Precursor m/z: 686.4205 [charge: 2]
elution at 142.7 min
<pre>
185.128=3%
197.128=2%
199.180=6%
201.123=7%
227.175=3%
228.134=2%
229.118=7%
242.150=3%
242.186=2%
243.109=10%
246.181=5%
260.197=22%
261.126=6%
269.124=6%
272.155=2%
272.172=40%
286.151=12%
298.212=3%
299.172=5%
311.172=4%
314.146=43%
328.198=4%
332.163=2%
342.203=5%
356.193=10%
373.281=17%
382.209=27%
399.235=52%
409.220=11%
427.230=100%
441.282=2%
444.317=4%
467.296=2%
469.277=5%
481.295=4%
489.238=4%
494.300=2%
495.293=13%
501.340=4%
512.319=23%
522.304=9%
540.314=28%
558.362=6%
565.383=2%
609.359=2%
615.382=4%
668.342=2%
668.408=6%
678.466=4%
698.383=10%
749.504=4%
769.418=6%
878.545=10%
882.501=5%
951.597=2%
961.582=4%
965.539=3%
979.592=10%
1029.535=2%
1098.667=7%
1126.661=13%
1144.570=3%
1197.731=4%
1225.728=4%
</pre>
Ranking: {"RPVVILAETFVK": "highly likely"}
Modified residues: none
Mass error: -1.5 ppm
Matched intensity: 12%
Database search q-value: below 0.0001
Protein: Prephenate dehydratase (pheA, Q8KBW6)
Protein positions: 69-80
Precursor neutral mass: 1370.826 Da
Annotated peaks:
<pre>
185.128=3% = unassigned
197.128=2% = unassigned
199.180=6% = unassigned
201.123=7% = unassigned
227.175=3% = unassigned
228.134=2% = unassigned
229.118=7% = unassigned
242.150=3% = unassigned
242.186=2% = unassigned
243.109=10% = unassigned
246.181=5% = y2
260.197=22% = unassigned
261.126=6% = unassigned
269.124=6% = unassigned
272.155=2% = unassigned
272.172=40% = unassigned
286.151=12% = unassigned
298.212=3% = unassigned
299.172=5% = unassigned
311.172=4% = unassigned
314.146=43% = unassigned
328.198=4% = unassigned
332.163=2% = unassigned
342.203=5% = unassigned
356.193=10% = unassigned
373.281=17% = unassigned
382.209=27% = unassigned
399.235=52% = unassigned
409.220=11% = unassigned
427.230=100% = unassigned
441.282=2% = unassigned
444.317=4% = unassigned
467.296=2% = unassigned
469.277=5% = unassigned
481.295=4% = b9-H2O²⁺
489.238=4% = unassigned
494.300=2% = y4
495.293=13% = unassigned
501.340=4% = unassigned
512.319=23% = unassigned
522.304=9% = unassigned
540.314=28% = unassigned
558.362=6% = unassigned
565.383=2% = b5
609.359=2% = unassigned
615.382=4% = unassigned
668.342=2% = unassigned
668.408=6% = unassigned
678.466=4% = b6
698.383=10% = unassigned
749.504=4% = b7
769.418=6% = unassigned
878.545=10% = b8
882.501=5% = unassigned
951.597=2% = a9
961.582=4% = b9-H2O
965.539=3% = unassigned
979.592=10% = b9
1029.535=2% = unassigned
1098.667=7% = a10
1126.661=13% = b10
1144.570=3% = unassigned
1197.731=4% = y11-H2O
1225.728=4% = b11
</pre>

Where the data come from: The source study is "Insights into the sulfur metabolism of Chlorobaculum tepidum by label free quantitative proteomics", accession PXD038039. The specimen is from Chlorobaculum tepidum TLS. The sample: material: whole cell lysate; time: 20 hours post incubation. Digestion protease: trypsin. For these spectra the fragmentation method was HCD.